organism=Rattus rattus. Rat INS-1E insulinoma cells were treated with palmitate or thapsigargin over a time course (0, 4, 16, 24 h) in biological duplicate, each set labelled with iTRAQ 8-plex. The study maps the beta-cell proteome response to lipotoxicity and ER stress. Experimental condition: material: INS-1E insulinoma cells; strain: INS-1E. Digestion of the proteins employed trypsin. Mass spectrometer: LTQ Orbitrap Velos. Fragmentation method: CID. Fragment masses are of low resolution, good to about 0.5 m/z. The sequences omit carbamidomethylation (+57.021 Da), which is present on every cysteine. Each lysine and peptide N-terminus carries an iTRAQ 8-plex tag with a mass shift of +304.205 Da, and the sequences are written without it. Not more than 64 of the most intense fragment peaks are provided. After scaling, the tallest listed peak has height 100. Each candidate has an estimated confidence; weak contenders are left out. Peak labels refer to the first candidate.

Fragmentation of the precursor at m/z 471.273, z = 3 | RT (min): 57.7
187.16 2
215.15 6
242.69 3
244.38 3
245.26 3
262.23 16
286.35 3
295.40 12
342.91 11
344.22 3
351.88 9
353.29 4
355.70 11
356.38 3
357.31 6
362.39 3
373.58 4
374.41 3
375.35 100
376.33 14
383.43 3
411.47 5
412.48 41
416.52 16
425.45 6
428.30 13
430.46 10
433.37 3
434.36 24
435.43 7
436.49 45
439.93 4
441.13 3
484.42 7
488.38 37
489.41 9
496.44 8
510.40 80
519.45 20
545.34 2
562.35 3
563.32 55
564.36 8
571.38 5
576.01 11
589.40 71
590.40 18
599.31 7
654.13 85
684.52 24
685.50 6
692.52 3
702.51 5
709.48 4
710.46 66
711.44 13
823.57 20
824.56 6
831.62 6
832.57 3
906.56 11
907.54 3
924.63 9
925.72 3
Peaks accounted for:
262.23 → y(2)+ +RS
375.35 → y(3)+ +I
488.38 → y(4)+ +L
589.40 → y(5)+ +T
295.40 → y(5)++
702.51 → y(6)+ +L
351.88 → y(6)++
425.45 → y(7)++ +F
434.36 → b(1)+ +E
563.32 → b(2)+ +E
710.46 → b(3)+ +F
823.57 → b(4)+ +L
412.48 → b(4)++
924.63 → b(5)+ +T
519.45 → b(6)++ +L
576.01 → b(7)++ +I
654.13 → b(8)++ +R
357.31 → y(3)-H2O+
684.52 → y(6)-H2O+
342.91 → y(6)-H2O++
831.62 → y(7)-H2O+
416.52 → y(7)-H2O++
545.34 → b(2)-H2O+
692.52 → b(3)-H2O+
906.56 → b(5)-H2O+
510.40 → b(6)-H2O++
376.33 → y(3)+ iso1
435.43 → b(1)+ iso1
489.41 → y(4)+ iso1
564.36 → b(2)+ iso1
590.40 → y(5)+ iso1
711.44 → b(3)+ iso1
824.56 → b(4)+ iso1
907.54 → b(5)-H2O+ iso1
925.72 → b(5)+ iso1
Assignment: EEFLTLIRS
Assignment confidence: firm, 99%
Monoisotopic mass: 1410.8025 Da
Intensity explained: 82%
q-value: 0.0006
Measured neutral mass: 1410.797 Da
Order not shown by the fragments: none